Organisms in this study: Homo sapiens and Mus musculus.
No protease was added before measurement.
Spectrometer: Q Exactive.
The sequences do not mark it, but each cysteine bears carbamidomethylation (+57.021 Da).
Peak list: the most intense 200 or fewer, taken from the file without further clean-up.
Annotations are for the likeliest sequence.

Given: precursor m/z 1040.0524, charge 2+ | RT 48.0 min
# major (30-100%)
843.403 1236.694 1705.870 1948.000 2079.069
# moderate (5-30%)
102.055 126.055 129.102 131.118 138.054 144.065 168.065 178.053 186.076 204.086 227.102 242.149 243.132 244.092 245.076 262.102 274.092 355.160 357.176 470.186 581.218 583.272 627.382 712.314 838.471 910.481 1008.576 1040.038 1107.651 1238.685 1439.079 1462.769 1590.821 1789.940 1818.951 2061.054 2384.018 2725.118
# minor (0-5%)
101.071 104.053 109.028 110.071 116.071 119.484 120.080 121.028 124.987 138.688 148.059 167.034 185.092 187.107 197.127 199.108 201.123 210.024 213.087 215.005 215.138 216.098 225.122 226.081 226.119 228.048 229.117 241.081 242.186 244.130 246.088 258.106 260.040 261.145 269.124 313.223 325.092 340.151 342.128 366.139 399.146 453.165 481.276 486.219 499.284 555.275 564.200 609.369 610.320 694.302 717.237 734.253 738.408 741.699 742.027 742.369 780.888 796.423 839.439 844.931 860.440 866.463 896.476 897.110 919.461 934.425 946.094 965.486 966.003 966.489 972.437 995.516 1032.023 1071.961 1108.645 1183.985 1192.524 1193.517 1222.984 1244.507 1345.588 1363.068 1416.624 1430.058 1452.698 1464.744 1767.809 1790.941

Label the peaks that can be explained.
261.145: y2 | 843.403: y7 | 972.437: y8 | 1452.698: y13 | 919.461: y17++ | 242.186: b2 | 313.223: b3 | 499.284: b5 | 627.382: b6 | 838.471: b8 | 1008.576: b10 | 1107.651: b11 | 1236.694: b12 | 1462.769: b14 | 1590.821: b15 | 1705.870: b16 | 1818.951: b17 | 1948.000: b18 | 243.132: y2-H2O | 481.276: b5-H2O | 609.369: b6-H2O | 844.931: b16-NH3++ | 965.486: b18-H2O++ | 966.003: b18-NH3++ | 258.106: AGE internal | 269.124: PNG internal | 355.160: PEQ internal | 357.176: QDL internal | 470.186: PEQD internal | 486.219: EQDL internal | 583.272: PEQDL internal | 610.320: PNGLVE internal | 712.314: PEQDLE internal | 101.071: immonium Q | 102.055: immonium E | 1108.645: b11 13C

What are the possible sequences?
1) LKAGEKPNGLVEPEQDLEL (confidence 0.99)

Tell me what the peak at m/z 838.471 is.
It is b8 at m/z 838.471: the first 8 residues (LKAGEKPN), charge 1+.

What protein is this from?
Secretogranin-2 (Scg2, Q03517, Mus musculus), residues 371 to 389.

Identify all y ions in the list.
y2, y7, y8, y13 and y17.

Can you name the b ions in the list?
b2, b3, b5, b6, b8, b10, b11, b12, b14, b15, b16, b17 and b18.